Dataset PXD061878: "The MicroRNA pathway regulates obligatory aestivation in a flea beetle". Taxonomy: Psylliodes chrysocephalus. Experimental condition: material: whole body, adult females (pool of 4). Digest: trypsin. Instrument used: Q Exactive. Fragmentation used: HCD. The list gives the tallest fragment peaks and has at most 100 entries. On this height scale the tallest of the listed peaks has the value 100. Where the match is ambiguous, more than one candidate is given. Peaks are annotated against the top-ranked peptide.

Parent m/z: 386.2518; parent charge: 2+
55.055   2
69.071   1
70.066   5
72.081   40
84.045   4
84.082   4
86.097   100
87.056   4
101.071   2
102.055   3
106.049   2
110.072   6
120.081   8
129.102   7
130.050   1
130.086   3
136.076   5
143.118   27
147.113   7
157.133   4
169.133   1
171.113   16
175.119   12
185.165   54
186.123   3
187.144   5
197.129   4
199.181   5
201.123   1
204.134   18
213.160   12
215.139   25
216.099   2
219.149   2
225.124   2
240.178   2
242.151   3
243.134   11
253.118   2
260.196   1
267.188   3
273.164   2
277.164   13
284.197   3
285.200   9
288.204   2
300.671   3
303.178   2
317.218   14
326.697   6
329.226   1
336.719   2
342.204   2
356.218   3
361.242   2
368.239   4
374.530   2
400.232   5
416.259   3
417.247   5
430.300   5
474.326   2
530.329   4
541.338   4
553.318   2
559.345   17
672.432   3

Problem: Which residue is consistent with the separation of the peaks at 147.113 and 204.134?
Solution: A difference of 57.021 is observed; it matches glycine (G), residue mass 57.021.

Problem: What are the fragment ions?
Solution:
immonium V 72.081
immonium E-H2O 84.045
immonium K-NH3 84.082
immonium L/I 86.097
immonium E 102.055
y1-H2O+ 129.102
y1-NH3+ 130.086
internal IG-CO 143.118
y1+ 147.113
internal IG 171.113
a2+ 185.165
y2-H2O+ 186.123
y2+ 204.134
b2+ 213.160
internal IE-CO 215.139
internal IE-H2O 225.124
internal IE 243.134
internal IIG 284.197
y3+ 317.218
y6++ 336.719
b3+ 342.204
internal IEI 356.218
y4+ 430.300
y5-H2O+ 541.338
y5+ 559.345
y6+ 672.432

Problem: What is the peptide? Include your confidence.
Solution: VIEIIGK (very strong, 98%)

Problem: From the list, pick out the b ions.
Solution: b2 and b3.

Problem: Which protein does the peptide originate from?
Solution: Mitochondrial proton/calcium exchanger protein (PSYICH_LOCUS748, A0A9P0CIM1), residues 664 to 670 (other genes whose proteins hold it: 10).

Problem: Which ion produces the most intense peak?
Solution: The peak at m/z 86.097 is the ion immonium L/I, which here means the immonium ion of leucine or isoleucine.

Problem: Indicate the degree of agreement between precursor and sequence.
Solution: Calculated m/z: 386.2524; error: -1.5 ppm.